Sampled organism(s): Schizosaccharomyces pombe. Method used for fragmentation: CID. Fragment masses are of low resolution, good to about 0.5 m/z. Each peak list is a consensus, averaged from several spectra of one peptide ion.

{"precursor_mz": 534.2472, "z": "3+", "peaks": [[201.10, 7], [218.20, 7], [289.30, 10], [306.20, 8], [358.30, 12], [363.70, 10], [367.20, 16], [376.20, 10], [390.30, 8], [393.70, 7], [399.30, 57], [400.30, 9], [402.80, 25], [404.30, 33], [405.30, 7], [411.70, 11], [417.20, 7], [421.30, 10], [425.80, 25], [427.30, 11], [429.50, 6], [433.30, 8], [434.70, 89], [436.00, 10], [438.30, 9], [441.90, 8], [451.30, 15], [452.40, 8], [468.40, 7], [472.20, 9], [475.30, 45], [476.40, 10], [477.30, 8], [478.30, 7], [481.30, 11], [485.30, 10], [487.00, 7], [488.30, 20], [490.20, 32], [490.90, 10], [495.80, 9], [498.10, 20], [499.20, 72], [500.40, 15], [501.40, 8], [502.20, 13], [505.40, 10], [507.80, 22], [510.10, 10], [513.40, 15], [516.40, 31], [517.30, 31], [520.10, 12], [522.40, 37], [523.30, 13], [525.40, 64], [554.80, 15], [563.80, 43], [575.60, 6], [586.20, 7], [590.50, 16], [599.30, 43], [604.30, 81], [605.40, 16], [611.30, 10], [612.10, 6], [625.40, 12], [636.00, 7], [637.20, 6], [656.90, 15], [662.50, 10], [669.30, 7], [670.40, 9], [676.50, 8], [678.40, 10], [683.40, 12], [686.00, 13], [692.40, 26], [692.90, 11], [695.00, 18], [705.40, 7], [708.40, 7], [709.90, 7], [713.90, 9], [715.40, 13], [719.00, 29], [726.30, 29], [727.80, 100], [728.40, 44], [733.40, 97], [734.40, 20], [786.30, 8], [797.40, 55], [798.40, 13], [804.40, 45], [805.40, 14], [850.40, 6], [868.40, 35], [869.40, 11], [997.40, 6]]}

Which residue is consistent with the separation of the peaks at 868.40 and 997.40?
Here the gap is 129.00, a match for glutamate (E) with its residue mass of 129.04.

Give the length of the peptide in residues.
The peptide has 15 residues.

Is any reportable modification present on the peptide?
Yes, the following: carbamidomethylation on C5.

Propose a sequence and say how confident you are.
HLTVC(+57.02)DAAEEADAAK (0.99)

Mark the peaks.
ion	m/z
b14²⁺	727.80
y7	733.40
b8²⁺	434.70
y6	604.30
b9²⁺	499.20
b7²⁺	399.30
b7	797.40
y5	475.30
y8	804.40
b11²⁺	599.30
b10²⁺	563.80
b8	868.40
y4	404.30
b9-H2O²⁺	490.20
b14-H2O²⁺	719.00
b6	726.30
b13²⁺	692.40
y8²⁺	402.80
y7 isotope	734.40
y6 isotope	605.40
y7²⁺	367.20
b12²⁺	656.90
b4	451.30
y8 isotope	805.40
b7 isotope	798.40
y12²⁺	625.40
b8 isotope	869.40
b5	611.30
b6²⁺	363.70
y5 isotope	476.40
y3	289.30
y9²⁺	438.30
y10²⁺	495.80
b5²⁺	306.20
b4-H2O	433.30
y4 isotope	405.30
y8-H2O²⁺	393.70
y2	218.20
b6-H2O	708.40
y2-NH3	201.10
b8-H2O	850.40
b9	997.40

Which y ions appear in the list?
y2, y3, y4, y5, y6, y7, y8, y9, y10 and y12.

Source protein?
Elongation factor 3 (tef3, O94489), residues 20 to 34.

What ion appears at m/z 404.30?
The signal at m/z 404.30 is annotated y4: the last 4 residues (DAAK), charge 1+.

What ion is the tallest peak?
The ion observed at m/z 727.80 is b14²⁺. It represents the first 14 residues (HLTVCDAAEEADAA), charge 2+.